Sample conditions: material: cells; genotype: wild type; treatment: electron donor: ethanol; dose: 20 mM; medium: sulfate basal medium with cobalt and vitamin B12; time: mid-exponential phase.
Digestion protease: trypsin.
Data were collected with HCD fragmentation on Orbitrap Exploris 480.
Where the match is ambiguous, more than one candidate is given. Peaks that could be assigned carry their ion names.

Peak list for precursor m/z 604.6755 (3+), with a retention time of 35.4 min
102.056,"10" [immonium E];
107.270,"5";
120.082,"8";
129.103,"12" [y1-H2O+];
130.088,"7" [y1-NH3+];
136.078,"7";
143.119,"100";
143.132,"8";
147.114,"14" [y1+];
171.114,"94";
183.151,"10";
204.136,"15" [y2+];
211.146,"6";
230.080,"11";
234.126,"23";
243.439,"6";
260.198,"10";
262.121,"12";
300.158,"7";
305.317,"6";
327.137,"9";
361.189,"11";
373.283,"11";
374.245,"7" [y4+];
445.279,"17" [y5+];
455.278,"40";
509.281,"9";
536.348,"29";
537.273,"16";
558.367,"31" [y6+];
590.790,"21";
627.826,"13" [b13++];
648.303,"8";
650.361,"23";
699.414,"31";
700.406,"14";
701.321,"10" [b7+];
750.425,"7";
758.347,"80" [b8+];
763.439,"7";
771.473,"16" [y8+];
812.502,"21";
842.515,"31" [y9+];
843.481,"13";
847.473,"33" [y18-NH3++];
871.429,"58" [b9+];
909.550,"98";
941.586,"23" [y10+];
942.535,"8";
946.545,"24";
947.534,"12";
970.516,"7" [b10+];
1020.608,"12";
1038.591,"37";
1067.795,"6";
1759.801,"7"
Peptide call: TRAEDGAGIVANVIAGIGK
Match confidence: 0.99
PTMs: none; Molecular formula: C77H134N24O26; Calculated monoisotopic mass: 1810.9901 Da; Precursor mass error: +8.0 ppm; Explained intensity: 33%; Cleavages seen: 10 of 18; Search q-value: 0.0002; Protein match: Methyl-accepting chemotaxis protein (C3Y92_15340, A0A4P6HSY1); Residues: 508-526; Order taken from the database: T1-A7, N12-V13, G16-I17
Probable second peptide in the scan: AVEPLYYIIK [z=2] - b2+ 171.114, y2+ 260.198, b3+ 300.158, y3+ 373.283, y4+ 536.348, y5+ 699.414, y7+ 909.550, y8+ 1038.591